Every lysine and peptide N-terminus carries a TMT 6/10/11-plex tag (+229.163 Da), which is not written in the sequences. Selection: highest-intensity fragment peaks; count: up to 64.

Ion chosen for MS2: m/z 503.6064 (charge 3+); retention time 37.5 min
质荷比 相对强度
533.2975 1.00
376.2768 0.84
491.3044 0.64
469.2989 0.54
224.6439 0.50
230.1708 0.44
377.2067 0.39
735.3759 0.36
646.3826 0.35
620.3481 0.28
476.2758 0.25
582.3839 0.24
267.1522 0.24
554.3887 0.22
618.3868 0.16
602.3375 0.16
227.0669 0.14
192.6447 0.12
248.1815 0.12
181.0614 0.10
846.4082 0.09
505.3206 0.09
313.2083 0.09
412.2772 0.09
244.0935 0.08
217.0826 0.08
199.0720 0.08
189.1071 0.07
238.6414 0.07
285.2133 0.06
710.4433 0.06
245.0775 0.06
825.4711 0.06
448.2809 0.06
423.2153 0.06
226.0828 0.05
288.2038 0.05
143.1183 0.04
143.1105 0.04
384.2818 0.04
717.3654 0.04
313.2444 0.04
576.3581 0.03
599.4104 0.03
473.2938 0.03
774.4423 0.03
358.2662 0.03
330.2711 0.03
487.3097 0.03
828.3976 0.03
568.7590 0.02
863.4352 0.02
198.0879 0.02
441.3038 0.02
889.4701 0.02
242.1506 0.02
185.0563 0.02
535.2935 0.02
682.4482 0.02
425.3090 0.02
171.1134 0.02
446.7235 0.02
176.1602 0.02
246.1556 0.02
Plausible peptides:
- M(+15.99)VGLQDEDK	very strong, 99%
Modifications: oxidation on M1
Calculated monoisotopic mass: 1507.7958 Da
Matched intensity: 75%
Backbone bonds with an ion: 8 of 8
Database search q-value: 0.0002
Source protein: GEO01508p1 (Dmel\CG8993, Q9W022)
Location: 121-129
Measured neutral mass: 1507.797 Da
Interpreted peaks: 143.12 = internal-GL-CO, 171.11 = internal-GL, 217.08 = internal-DE-CO, 227.07 = internal-DE-H2O, 230.17 = intact tag, 242.15 = internal-LQ, 244.09 = internal-QD, 245.08 = internal-DE, 246.16 = y2²⁺, 358.27 = y1-H2O, 376.28 = y1, 377.21 = b1, 412.28 = b2-CH4SO, 423.22 = y5-H2O²⁺, 448.28 = a2, 469.30 = b3-CH4SO, 473.29 = y2-H2O, 476.28 = b2, 491.30 = y2, 533.30 = b3, 582.38 = b4-CH4SO, 602.34 = y3-H2O, 618.39 = a4, 620.35 = y3, 646.38 = b4, 710.44 = b5-CH4SO, 717.37 = y4-H2O, 735.38 = y4, 774.44 = b5, 825.47 = b6-CH4SO, 846.41 = y5-NH3, 863.44 = y5, 889.47 = b6

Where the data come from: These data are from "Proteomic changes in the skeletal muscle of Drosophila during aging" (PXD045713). Species: Drosophila melanogaster. Enzyme used for proteolysis: trypsin. For these measurements the instrument was Orbitrap Fusion and fragmentation was done by HCD.